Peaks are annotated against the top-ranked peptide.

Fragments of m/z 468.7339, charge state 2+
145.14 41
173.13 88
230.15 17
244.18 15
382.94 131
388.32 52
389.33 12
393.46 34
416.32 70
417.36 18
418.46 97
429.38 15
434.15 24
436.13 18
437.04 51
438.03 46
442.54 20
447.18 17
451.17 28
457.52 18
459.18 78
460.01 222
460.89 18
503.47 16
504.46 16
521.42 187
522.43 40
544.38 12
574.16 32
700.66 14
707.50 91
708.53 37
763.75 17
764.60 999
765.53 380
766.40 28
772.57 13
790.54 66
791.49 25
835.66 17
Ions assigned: y3 +M(+15.99)VK at 393.46, y4 +Q at 521.42, y5 +W at 707.50, y6 +G at 764.60, y6(2+) at 382.94, y7(2+) +A at 418.46, b2 +TA at 173.13, b4 +GW at 416.32, b7 +QM(+15.99)V at 790.54, a2 at 145.14, a4 at 388.32, precursor-H2O(2+) at 460.01, b4 M+1 at 417.36, y4 M+1 at 522.43, y5 M+1 at 708.53, y6 M+1 at 765.53, b7 M+1 at 791.49
Candidates, best first:
* TAGWQM(+15.99)VK | high
Modifications: oxidation on M6; Formula: C41H65N11O12S; Matched intensity: 83%; Backbone bonds with an ion: 6 of 7; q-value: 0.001

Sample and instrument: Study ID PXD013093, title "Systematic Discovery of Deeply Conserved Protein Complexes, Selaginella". Sample organism: Selaginella moellendorffii. Sample details: run type: fraction series; material: green tissue; extract: native protein extract, size exclusion chromatography; fraction: SEC fraction 23. Proteolysis: trypsin. MS used: Orbitrap Fusion Lumos. MS2 resolution: low (0.5 m/z tolerance).